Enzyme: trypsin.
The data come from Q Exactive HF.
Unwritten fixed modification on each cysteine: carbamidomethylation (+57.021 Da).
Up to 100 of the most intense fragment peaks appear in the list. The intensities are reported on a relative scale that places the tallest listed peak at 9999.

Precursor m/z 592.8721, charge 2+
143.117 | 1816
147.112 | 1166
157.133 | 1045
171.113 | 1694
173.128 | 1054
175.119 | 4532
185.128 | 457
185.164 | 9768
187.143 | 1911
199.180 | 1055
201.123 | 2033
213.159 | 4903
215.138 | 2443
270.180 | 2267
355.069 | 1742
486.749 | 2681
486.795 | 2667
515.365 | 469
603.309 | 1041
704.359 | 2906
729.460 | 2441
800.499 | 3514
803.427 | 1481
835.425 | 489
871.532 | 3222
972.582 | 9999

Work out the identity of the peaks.
y1 175.12, y4 515.37, y6 729.46, y7 800.50, y8 871.53, y9 972.58, y9²⁺ 486.80, b2 213.16, a2 185.16, int LT-CO 187.14, int LT 215.14

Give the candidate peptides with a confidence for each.
VLTAADVVLKR 99%

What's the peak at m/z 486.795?
It is y9²⁺ at m/z 486.795: the last 9 residues (TAADVVLKR), charge 2+.

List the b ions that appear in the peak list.
b2.

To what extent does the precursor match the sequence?
Compared with the calculated m/z (592.8717), the error amounts to +0.7 ppm.